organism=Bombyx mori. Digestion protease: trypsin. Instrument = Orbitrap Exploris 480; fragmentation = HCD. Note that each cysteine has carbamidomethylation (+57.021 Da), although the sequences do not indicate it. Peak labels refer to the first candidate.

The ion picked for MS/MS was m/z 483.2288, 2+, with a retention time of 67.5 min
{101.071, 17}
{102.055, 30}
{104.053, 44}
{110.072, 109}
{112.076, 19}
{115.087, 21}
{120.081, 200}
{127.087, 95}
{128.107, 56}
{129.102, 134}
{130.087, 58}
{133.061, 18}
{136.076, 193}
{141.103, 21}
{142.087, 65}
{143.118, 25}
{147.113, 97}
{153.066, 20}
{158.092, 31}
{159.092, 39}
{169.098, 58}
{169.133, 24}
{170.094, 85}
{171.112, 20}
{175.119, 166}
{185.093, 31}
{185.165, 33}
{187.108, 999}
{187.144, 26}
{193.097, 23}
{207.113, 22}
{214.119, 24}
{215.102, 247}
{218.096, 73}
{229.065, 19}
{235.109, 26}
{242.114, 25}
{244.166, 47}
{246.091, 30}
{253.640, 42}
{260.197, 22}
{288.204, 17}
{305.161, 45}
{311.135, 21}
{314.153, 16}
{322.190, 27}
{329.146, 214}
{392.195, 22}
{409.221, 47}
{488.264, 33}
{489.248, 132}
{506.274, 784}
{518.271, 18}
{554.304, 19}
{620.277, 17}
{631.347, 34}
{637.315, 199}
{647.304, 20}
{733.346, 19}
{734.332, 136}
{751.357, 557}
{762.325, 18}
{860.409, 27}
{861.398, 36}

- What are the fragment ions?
  y1 at 175.119 | y2 at 322.190 | y3 at 409.221 | y4 at 506.274 | y4(2+) at 253.640 | y5 at 637.315 | y6 at 751.357 | b2 at 215.102 | b3 at 329.146 | y1-NH3 at 158.092 | y2-NH3 at 305.161 | y3-NH3 at 392.195 | y4-H2O at 488.264 | y4-NH3 at 489.248 | y6-H2O at 733.346 | y6-NH3 at 734.332 | b3-H2O at 311.135 | a2 at 187.108 | internal-PS at 185.093 | internal-SF-CO at 207.113 | internal-VN at 214.119 | internal-NM-CO at 218.096 | internal-SF at 235.109 | internal-NM at 246.091 | imm(M) at 104.053 | imm(F) at 120.081

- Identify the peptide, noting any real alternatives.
  DVNMPSFR
Probability correct: 0.99

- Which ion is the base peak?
  m/z 187.108 is identified as a2, representing the first 2 residues (DV), charge 1+, minus CO.